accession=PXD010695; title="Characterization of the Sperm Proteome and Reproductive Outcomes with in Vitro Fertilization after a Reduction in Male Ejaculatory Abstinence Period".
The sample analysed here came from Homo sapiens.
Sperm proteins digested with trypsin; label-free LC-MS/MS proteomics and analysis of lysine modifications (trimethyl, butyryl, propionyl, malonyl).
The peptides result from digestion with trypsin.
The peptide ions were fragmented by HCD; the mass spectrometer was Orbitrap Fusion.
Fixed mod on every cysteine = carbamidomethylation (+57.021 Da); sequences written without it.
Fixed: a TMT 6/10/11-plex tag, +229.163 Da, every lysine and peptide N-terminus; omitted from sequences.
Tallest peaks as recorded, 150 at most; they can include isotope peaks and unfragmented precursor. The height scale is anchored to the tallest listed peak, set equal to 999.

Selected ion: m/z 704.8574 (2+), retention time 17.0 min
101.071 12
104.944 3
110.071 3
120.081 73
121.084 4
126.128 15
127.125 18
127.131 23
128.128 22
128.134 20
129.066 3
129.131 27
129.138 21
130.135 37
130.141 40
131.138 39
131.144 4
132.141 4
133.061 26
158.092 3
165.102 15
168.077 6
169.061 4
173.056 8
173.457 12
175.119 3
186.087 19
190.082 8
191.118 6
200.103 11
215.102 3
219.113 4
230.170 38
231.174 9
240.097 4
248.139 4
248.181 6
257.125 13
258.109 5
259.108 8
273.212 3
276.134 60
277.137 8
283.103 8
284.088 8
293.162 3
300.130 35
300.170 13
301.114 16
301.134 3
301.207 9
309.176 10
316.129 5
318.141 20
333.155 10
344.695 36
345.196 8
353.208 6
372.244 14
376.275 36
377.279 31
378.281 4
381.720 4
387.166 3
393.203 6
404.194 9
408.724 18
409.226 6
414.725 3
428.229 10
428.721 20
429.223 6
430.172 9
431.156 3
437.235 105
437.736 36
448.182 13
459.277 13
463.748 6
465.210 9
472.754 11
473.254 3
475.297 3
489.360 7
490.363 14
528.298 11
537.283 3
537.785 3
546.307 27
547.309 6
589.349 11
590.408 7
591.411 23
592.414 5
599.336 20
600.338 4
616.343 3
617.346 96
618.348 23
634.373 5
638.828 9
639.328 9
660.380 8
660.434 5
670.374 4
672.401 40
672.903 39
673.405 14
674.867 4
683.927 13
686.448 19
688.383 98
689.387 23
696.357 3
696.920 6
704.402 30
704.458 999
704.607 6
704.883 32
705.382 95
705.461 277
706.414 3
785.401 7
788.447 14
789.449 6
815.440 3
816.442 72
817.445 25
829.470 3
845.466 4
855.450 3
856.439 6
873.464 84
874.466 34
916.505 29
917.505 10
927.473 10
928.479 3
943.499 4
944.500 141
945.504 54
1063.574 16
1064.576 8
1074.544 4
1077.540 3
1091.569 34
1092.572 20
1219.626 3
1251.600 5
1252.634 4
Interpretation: AASSAAQGAFQGN
Confidence in the match: secure
Chemical formula: C56[13C]4H94N17[15N]O21
Calculated mass: 1407.6945 Da
Matched intensity: 43%
Backbone bonds with an ion: 12 of 12
Protein match: Secretory carrier-associated membrane protein 2 (SCAMP2, O15127)
Position in protein: 317-329
Organism: Homo sapiens
Order not shown by the fragments: none
Ions assigned:
mz,ion
944.500,b9+
688.383,b6+
617.346,b5+
873.464,b8+
120.081,F immonium
816.442,b7+
276.134,int(FQ)
945.504,b9+ isotope
130.141,reporter ion
131.138,reporter ion
230.170,whole tag
130.135,reporter ion
300.130,y3-H2O+
874.466,b8+ isotope
1091.569,b10+
916.505,a9+
546.307,b4+
129.131,reporter ion
133.061,y1+
817.445,b7+ isotope
689.387,b6+ isotope
127.131,reporter ion
618.348,b5+ isotope
128.128,reporter ion
129.138,reporter ion
128.134,reporter ion
318.141,y3+
599.336,b5-H2O+
1092.572,b10+ isotope
186.087,int(QG)
127.125,reporter ion
301.114,y3-NH3+
1063.574,a10+
126.128,reporter ion
788.447,a7+
372.244,b2+
448.182,y4-NH3+
459.277,b3+
257.125,int(AQG)
101.071,Q immonium
589.349,a5+
200.103,int(AQ)
528.298,b4-H2O+
917.505,a9+ isotope
333.155,int(FQG)
927.473,b9-NH3+
301.207,b1+
231.174,whole tag isotope
465.210,y4+
404.194,int(QGAF)
277.137,int(FQ) isotope
173.056,y2-NH3+
1064.576,a10+ isotope
190.082,y2+
191.118,int(AF-CO)
789.449,a7+ isotope
856.439,b8-NH3+
547.309,b4+ isotope
600.338,b5-H2O+ isotope
131.144,reporter ion
219.113,int(AF)
132.141,reporter ion isotope
670.374,b6-H2O+
1074.544,b10-NH3+
845.466,a8+
121.084,F immonium isotope
248.139,int(FQ-CO)
129.066,int(GA)
1219.626,b11+
301.134,y3-H2O+ isotope
855.450,b8-H2O+
928.479,b9-NH3+ isotope
273.212,a1+
158.092,int(QG-CO)